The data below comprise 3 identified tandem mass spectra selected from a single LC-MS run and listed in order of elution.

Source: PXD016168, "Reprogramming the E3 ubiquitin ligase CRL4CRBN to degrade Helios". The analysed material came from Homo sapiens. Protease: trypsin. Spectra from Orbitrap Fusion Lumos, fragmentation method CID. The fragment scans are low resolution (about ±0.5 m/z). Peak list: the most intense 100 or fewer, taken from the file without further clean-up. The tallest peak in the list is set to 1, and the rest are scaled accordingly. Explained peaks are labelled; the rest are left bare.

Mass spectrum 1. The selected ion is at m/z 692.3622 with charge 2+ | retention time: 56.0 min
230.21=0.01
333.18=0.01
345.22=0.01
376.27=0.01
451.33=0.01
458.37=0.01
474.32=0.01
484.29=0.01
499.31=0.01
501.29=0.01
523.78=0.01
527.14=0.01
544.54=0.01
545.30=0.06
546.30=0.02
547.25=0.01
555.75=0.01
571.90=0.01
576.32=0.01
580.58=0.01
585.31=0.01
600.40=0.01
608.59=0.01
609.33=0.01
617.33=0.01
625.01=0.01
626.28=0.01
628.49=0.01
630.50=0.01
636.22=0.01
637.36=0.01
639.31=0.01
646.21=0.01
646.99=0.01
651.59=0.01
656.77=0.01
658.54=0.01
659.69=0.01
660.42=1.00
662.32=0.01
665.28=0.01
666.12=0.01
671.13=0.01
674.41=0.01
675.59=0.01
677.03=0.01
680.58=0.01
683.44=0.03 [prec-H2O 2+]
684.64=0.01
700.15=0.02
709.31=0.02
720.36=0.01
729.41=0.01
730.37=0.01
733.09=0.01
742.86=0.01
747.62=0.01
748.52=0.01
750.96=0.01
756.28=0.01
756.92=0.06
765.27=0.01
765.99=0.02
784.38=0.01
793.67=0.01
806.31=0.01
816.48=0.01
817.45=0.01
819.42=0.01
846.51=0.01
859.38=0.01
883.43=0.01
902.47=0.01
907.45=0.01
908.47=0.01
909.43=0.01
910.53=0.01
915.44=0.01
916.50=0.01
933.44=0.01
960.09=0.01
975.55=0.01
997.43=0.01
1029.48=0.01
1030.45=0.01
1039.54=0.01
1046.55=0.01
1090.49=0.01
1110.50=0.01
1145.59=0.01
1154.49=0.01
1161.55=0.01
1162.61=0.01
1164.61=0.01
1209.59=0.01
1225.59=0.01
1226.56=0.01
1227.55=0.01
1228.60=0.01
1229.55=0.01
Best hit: (tmt)-DEYM(ox)VNLVR
Match confidence: highly likely, 90%
Calculated mass: 1382.7067 Da; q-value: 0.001; Residues the ladder does not order: D1-R9

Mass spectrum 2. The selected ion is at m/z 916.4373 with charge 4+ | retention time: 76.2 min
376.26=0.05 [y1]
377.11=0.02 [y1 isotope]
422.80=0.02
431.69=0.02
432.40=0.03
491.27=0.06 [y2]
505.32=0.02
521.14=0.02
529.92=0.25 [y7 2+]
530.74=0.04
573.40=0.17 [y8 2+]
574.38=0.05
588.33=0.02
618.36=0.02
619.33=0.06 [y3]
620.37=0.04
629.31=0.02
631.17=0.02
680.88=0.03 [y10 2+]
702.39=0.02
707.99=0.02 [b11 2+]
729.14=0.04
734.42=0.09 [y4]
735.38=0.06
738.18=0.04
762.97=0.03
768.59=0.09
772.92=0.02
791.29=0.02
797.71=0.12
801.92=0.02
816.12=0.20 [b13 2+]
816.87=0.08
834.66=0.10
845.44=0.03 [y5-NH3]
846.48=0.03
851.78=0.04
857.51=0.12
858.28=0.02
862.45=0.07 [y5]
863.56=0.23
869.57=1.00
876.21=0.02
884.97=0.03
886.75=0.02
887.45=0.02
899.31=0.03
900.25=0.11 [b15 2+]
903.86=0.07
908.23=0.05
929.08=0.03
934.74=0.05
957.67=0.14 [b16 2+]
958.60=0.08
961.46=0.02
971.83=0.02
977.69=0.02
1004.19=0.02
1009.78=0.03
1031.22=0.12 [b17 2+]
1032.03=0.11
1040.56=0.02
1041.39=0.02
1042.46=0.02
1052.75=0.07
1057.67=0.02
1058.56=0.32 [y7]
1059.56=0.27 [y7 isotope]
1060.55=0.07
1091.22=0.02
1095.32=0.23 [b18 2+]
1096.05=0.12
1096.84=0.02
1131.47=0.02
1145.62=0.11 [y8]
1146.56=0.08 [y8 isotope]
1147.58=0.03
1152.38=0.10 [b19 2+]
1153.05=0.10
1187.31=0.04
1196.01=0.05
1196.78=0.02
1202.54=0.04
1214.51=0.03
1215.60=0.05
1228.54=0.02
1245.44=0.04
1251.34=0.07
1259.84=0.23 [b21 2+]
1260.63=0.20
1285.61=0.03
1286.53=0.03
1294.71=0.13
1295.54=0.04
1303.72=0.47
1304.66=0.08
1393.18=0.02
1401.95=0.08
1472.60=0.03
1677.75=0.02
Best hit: (tmt)-EGETQGVAFEHESPADFQNSQSPVQDQDK(tmt)
Match confidence: almost certain, 99%
Calculated mass: 3661.7174 Da; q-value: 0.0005; Residues the ladder does not order: E1-H11, E12-S13, P14-A15, S20-Q21, P23-V24

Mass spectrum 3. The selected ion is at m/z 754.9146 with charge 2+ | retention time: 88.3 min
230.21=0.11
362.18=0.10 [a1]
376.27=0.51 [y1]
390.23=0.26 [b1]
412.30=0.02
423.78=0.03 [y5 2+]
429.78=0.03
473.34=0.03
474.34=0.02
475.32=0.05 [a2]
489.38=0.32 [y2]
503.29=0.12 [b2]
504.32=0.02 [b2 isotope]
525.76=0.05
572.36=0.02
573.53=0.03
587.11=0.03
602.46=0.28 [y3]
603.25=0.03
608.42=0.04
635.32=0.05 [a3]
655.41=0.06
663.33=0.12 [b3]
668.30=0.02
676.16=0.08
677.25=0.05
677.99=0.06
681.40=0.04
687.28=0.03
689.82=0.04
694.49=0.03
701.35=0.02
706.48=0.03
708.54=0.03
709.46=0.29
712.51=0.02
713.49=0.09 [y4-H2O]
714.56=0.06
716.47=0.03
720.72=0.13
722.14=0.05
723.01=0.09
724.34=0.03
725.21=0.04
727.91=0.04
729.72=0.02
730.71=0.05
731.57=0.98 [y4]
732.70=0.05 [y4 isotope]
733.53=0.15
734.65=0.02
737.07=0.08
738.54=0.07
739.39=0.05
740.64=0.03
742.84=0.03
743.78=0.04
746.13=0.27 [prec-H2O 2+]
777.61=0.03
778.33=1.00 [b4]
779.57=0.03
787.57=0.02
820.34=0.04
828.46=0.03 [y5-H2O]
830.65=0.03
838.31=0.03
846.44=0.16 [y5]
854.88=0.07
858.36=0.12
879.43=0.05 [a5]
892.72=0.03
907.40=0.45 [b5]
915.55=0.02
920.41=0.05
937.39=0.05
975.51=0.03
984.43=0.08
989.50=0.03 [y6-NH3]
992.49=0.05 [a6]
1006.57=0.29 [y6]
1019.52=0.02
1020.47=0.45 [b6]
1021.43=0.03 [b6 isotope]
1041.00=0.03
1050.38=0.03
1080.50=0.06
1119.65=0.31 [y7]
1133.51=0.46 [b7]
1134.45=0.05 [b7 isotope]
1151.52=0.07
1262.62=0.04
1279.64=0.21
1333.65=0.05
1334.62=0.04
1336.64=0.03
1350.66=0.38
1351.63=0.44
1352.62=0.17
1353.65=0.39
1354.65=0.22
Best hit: (tmt)-C(cam)LC(cam)DEIIK(tmt)
Match confidence: almost certain, 99%
Calculated mass: 1507.8144 Da; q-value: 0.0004; Residues the ladder does not order: none